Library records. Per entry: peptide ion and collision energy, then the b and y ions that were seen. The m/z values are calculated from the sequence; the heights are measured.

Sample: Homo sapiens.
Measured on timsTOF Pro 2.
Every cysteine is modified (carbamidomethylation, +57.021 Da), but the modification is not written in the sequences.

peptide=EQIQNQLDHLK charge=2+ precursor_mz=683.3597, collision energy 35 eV
258.108 100 b2
371.193 47 b3
397.256 51 y3
499.251 48 b4
512.283 46 y4
613.294 26 b5
625.367 57 y5
753.425 56 y6
854.437 37 b7
867.468 53 y7
995.527 25 y8
1108.611 54 y9

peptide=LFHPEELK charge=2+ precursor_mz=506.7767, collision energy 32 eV
260.197 13 y2
261.160 4 b2
389.239 21 y3
398.219 60 b3
518.282 17 y4
615.335 100 y5
624.314 10 b5
752.394 12 y6
753.357 13 b6
866.441 7 b7
899.462 10 y7

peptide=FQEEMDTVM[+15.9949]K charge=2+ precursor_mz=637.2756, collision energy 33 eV
276.134 100 b2
294.148 56 y2
393.217 63 y3
405.177 17 b3
494.264 37 y4
534.219 63 b4
609.291 32 y5
740.332 75 y6
780.287 15 b6
869.374 39 y7
980.403 37 b8
998.417 48 y8
1126.475 15 y9

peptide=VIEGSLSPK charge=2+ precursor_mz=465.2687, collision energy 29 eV
213.160 7 b2
244.166 26 y2
331.198 22 y3
342.202 5 b3
444.282 11 y4
486.256 5 b5
531.314 9 y5
588.335 36 y6
599.340 11 b6
717.378 100 y7
830.462 11 y8